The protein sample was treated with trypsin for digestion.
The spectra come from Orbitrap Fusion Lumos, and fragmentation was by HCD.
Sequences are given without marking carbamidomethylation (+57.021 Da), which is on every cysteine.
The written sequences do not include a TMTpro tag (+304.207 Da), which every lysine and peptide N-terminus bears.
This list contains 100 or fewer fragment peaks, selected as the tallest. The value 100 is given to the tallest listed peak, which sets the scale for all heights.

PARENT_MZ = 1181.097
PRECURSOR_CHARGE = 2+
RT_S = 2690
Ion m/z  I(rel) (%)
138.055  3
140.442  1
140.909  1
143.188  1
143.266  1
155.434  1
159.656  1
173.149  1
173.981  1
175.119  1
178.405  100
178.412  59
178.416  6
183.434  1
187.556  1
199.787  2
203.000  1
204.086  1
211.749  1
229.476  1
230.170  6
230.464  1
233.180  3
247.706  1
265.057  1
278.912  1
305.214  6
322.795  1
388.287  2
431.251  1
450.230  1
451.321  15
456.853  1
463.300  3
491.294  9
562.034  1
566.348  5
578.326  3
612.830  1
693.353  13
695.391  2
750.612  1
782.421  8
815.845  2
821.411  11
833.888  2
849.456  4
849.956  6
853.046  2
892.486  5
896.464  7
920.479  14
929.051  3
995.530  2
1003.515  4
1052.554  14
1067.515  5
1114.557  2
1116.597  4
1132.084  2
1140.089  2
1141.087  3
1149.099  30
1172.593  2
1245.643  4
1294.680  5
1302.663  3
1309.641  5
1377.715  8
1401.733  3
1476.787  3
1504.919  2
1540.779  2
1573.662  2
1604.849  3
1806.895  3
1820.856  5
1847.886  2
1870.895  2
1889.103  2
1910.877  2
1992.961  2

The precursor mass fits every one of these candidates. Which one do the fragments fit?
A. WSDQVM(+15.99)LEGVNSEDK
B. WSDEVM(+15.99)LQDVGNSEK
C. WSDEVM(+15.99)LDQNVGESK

(A)

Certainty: 99%
Ions assigned:
m/z 451.321: y1
m/z 566.348: y2
m/z 695.391: y3
m/z 782.421: y4
m/z 896.464: y5
m/z 995.530: y6
m/z 1052.554: y7
m/z 1294.680: y9
m/z 1540.779: y11
m/z 1870.895: y14
m/z 491.294: b1
m/z 578.326: b2
m/z 693.353: b3
m/z 821.411: b4
m/z 920.479: b5
m/z 1067.515: b6
m/z 1309.641: b8
m/z 1910.877: b14
m/z 1377.715: y10-CH4SO
m/z 1476.787: y11-CH4SO
m/z 1604.849: y12-CH4SO
m/z 1806.895: y14-CH4SO
m/z 1003.515: b6-CH4SO
m/z 1116.597: b7-CH4SO
m/z 1245.643: b8-CH4SO
m/z 1302.663: b9-CH4SO
m/z 1401.733: b10-CH4SO
m/z 463.300: a1
m/z 892.486: a5
m/z 1149.099: p-CH4SO²⁺
m/z 1172.593: p-NH3²⁺
m/z 305.214: whole tag